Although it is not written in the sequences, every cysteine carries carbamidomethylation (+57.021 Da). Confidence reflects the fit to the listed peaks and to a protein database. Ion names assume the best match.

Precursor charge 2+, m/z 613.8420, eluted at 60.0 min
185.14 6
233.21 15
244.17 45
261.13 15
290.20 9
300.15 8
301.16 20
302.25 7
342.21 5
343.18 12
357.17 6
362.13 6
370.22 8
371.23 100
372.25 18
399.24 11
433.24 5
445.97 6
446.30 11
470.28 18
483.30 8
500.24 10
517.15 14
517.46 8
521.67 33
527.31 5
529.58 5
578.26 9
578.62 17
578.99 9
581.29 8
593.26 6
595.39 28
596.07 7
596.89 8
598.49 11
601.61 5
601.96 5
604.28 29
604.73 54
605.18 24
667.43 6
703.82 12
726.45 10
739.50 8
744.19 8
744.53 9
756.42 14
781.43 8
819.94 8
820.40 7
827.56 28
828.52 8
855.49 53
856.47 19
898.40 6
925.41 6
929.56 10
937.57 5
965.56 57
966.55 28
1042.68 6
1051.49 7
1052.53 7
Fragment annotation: 290.20 = y2+; 446.30 = y4+; 517.15 = y5+; 744.53 = y7+; 929.56 = y9+; 1042.68 = y10+; 521.67 = y10++; 185.14 = b2+; 483.30 = b5+; 781.43 = b8+; 937.57 = b10+; 1052.53 = b11+; 371.23 = y3-H2O+; 500.24 = y5-NH3+; 726.45 = y7-H2O+; 855.49 = y8-NH3+; 593.26 = b6-H2O+; 820.40 = b9-H2O+; 604.73 = prec-H2O++; 372.25 = y3-H2O+ M+1; 856.47 = y8-NH3+ M+1
Match: LALGQQVAGVDR (confidence 99%)
Molecular formula: C52H91N17O17; Theoretical neutral mass: 1225.6779 Da; Error: -6.9 ppm; Bond coverage: 7 of 11; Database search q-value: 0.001; From protein: Glucosidase 2 subunit beta (AB1Y20_011864, A0AB34IKM1); Species: Prymnesium parvum; Neutral mass: 1225.669 Da; Stretches of unproven order: L1-A2, G4-Q5, Q6-V7, G9-V10

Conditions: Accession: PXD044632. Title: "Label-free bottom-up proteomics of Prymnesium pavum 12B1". Biological source: Prymnesium parvum. Recorded for this sample: strain: 12B1; material: lyophilized cell pellet; extract: tryptic peptides (urea/SDS lysate). The protease used was trypsin. MS/MS on Orbitrap Fusion, fragmentation by CID. Fragment masses are of low resolution, good to about 0.5 m/z.